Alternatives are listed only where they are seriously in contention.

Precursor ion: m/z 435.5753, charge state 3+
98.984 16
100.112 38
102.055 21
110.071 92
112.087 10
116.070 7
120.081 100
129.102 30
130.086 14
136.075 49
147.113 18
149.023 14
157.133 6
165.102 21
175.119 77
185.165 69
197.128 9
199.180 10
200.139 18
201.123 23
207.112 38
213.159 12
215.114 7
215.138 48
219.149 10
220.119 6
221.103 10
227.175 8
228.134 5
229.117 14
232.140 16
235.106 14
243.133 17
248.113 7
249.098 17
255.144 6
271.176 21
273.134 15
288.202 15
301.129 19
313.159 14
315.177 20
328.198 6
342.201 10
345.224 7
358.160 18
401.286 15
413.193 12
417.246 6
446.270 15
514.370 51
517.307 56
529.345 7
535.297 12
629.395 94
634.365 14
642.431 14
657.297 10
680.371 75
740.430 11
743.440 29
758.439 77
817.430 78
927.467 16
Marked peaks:
mz,ion
110.071,immonium H
112.087,immonium R-NH3
120.081,immonium F
136.075,immonium Y
175.119,y1
185.165,a2
197.128,int(TL-H2O)
207.112,int(YA-CO)
213.159,b2
215.114,y2-NH3
215.138,int(TL)
232.140,y2
235.106,int(YA)
273.134,int(HY-CO)
301.129,int(HY)
328.198,y3-NH3
345.224,y3
413.193,int(FQH)
446.270,y4
517.307,y5
680.371,y6
817.430,y7
Possible sequences:
#1 LVFQHYATLGR: 99%
Share of listed intensity explained: 51%; Bonds covered: 8 of 10; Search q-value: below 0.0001; Source protein: Annexin (G4VI63); Organism: Schistosoma mansoni; Neutral mass: 1303.704 Da

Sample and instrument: The sample comes from Schistosoma mansoni. Recorded for this sample: material: male posterior third (back end); time: adult, 45 days after mouse infection; sex: male. The peptides come from proteins digested with trypsin.